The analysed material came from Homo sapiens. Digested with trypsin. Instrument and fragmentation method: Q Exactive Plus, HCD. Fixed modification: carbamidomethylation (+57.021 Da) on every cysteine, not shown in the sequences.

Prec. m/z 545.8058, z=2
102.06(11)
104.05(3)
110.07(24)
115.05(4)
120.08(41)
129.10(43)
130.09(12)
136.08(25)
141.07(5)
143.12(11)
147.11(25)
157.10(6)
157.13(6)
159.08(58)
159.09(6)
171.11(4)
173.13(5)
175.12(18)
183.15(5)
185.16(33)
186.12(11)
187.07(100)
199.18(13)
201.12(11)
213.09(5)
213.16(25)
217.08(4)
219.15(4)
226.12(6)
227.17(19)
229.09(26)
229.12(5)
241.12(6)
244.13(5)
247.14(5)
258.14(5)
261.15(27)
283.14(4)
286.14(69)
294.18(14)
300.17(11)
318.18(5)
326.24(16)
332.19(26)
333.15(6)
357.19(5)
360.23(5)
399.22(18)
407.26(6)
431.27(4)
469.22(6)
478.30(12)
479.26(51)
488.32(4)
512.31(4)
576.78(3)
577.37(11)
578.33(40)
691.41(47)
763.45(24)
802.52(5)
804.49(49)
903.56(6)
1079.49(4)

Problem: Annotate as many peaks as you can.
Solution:
mz,ion
147.11,y1 +K
294.18,y2 +F
407.26,y3 +L
478.30,y4 +A
577.37,y5 +V
763.45,y6 +W
115.05,b2 +GG
229.09,b3 +N
129.10,y1-H2O
130.09,y1-NH3
120.08,immonium F
159.09,immonium W

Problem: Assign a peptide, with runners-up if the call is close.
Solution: GGNVWVALFK [99%]

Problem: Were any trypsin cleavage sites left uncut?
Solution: Missed cleavages: none.